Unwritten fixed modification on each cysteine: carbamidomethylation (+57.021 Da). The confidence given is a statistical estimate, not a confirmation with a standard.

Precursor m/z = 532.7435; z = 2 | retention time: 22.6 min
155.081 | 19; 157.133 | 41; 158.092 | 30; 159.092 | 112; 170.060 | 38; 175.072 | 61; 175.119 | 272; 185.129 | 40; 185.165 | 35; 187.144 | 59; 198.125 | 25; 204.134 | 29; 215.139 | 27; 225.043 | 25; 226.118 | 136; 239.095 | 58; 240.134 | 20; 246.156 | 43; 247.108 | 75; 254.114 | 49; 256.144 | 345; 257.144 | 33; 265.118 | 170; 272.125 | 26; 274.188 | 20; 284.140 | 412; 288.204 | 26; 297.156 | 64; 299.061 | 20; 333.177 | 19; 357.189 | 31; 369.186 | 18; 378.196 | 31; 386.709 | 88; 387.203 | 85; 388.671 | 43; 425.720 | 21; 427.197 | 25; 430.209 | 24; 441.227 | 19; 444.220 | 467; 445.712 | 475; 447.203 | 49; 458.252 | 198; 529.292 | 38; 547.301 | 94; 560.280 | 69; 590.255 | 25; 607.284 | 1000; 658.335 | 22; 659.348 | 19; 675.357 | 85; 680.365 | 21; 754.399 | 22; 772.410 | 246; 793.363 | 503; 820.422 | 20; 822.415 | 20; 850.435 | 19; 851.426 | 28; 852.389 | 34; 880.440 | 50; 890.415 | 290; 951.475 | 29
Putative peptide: SSPWYGPDR (0.99)
Formula: C48H65N13O15; Bond coverage: 6 of 8; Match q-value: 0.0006; Cleavage: one end was not made by the enzyme
Fragment ions:
| m/z | ion |
|---|---|
| 175.12 | y1+ |
| 387.20 | y3+ |
| 444.22 | y4+ |
| 607.28 | y5+ |
| 793.36 | y6+ |
| 890.42 | y7+ |
| 445.71 | y7++ |
| 175.07 | b2+ |
| 272.13 | b3+ |
| 158.09 | y1-NH3+ |
| 369.19 | y3-H2O+ |
| 427.20 | y4-NH3+ |
| 590.26 | y5-NH3+ |
| 388.67 | y6-NH3++ |
| 254.11 | b3-H2O+ |
| 155.08 | int(GP) |
| 256.14 | int(PW-CO) |
| 284.14 | int(PW) |
| 447.20 | int(PWY) |
| 159.09 | Imm-W |

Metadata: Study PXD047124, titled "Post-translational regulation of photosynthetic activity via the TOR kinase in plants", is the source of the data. The sample under study is from Nicotiana benthamiana. Sample conditions: material: leaf; treatment: biotin labelling; time: 2 h; extract: streptavidin enrichment of biotinylated proteins. Digestion: trypsin. How were the spectra acquired? On Q Exactive, using HCD.